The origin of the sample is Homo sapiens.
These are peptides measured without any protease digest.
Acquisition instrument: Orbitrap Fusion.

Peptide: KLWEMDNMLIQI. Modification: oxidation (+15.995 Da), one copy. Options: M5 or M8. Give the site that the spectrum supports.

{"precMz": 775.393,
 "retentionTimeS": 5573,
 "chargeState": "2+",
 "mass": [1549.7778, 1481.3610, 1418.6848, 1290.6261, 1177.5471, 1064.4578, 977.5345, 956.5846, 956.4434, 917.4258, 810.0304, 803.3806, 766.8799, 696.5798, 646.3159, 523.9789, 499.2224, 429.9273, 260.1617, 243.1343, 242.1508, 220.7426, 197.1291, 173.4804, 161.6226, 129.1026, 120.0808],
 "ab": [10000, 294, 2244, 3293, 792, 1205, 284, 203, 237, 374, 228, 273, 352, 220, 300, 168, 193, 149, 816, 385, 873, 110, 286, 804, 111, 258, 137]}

Ion evidence (b6 at 803.3806 and b7 at 917.4258) fits M8, not M5. The site is M8, and the peptide is written KLWEMDNM(ox)LIQI.

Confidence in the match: 99%
Annotated peaks:
- precursor, 1549.7778
- b10, 1290.6261
- b11, 1418.6848
- b8, 1064.4578
- y2-H2O, 242.1508
- y2, 260.1617
- b9, 1177.5471
- y2-NH3, 243.1343
- b7, 917.4258
- precursor-NH3++, 766.8799
- b6, 803.3806